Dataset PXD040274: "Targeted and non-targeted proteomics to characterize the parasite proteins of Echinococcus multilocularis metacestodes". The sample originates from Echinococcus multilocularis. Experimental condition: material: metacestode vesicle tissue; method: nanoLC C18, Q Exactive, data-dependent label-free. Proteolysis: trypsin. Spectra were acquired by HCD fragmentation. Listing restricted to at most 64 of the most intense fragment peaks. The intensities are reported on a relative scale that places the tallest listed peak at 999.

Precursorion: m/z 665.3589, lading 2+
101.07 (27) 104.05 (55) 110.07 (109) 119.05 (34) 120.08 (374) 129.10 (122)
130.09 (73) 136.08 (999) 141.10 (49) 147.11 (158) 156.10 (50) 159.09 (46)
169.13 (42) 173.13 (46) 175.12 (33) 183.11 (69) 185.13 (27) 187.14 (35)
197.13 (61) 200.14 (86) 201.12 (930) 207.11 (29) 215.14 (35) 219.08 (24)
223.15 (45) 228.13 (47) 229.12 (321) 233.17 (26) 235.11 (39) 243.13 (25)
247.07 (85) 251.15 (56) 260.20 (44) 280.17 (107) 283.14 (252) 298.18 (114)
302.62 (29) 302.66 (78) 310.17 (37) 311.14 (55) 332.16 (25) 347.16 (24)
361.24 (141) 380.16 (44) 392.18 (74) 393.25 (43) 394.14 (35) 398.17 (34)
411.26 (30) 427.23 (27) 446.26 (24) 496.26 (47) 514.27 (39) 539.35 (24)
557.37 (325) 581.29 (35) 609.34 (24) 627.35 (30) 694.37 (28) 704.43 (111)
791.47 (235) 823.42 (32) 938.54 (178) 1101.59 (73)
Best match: DIYFSFPVTIK
Confidence in the match: almost certain, 99%
PTMs: none
Molecular formula: C66H96N12O17
Theoretical neutral mass: 1328.7016 Da
Protein match: Malate dehydrogenase, cytoplasmic (EmuJ_000417100, A0A068Y451)
Residues: 283-293
Taxon: Echinococcus multilocularis
Fragment annotation:
147.11,y1
260.20,y2
361.24,y3
557.37,y5
704.43,y6
791.47,y7
938.54,y8
1101.59,y9
229.12,b2
392.18,b3
129.10,y1-18
130.09,y1-17
539.35,y5-18
201.12,a2
169.13,int(PV-28)
187.14,int(TI-28)
197.13,int(PV)
207.11,int(FS-28)
215.14,int(TI)
235.11,int(FS)
280.17,int(PVT-18)
283.14,int(YF-28)
298.18,int(PVT)
311.14,int(YF)
332.16,int(SFP)
380.16,int(YFS-18)
398.17,int(YFS)
411.26,int(PVTI)
120.08,Imm-F
136.08,Imm-Y